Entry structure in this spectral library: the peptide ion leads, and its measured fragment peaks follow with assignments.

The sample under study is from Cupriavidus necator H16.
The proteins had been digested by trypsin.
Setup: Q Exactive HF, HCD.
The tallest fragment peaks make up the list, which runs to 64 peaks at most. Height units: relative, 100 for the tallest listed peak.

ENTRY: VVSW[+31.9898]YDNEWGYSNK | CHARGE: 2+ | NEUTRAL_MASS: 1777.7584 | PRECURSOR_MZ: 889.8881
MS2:
(129.102, 17%) y1-H2O;(130.087, 6%) y1-NH3;(136.076, 12%) Y immonium;(146.060, 5%);(147.113, 14%) y1
(171.149, 100%) a2;(174.055, 27%);(175.119, 9%);(185.056, 4%);(185.129, 5%)
(187.108, 6%) VS internal;(191.082, 4%);(199.144, 43%) b2;(202.050, 7%);(209.594, 8%)
(209.608, 10%);(209.617, 5%);(244.130, 4%) y2-NH3;(261.156, 13%) y2;(265.119, 4%)
(278.114, 5%) SW[+31.9898]-CO internal;(284.197, 4%);(286.176, 7%) b3;(306.108, 25%) SW[+31.9898] internal;(336.157, 5%)
(348.188, 32%) y3;(355.069, 7%);(359.029, 6%);(376.194, 6%);(377.147, 5%)
(387.167, 5%);(469.174, 6%) SW[+31.9898]Y internal;(504.246, 5%) b4;(511.251, 18%) y4;(568.274, 46%) y5
(580.285, 10%);(603.331, 5%);(754.353, 39%) y6;(764.347, 13%);(782.359, 7%)
(810.263, 5%);(827.289, 7%);(883.394, 9%) y7;(884.785, 5%);(911.404, 5%)
(997.439, 21%) y8;(1025.439, 6%);(1026.432, 9%);(1029.508, 5%);(1070.531, 6%)
(1112.464, 33%) y9;(1135.536, 5%);(1140.478, 5%);(1141.460, 8%);(1253.548, 7%)
(1275.529, 36%) y10;(1304.527, 7%);(1382.588, 5%);(1419.714, 5%);(1476.573, 5%) y11-NH3
(1493.594, 8%) y11;(1562.628, 6%) y12-H2O;(1563.617, 9%) y12-NH3;(1580.630, 61%) y12
END
Reliability: high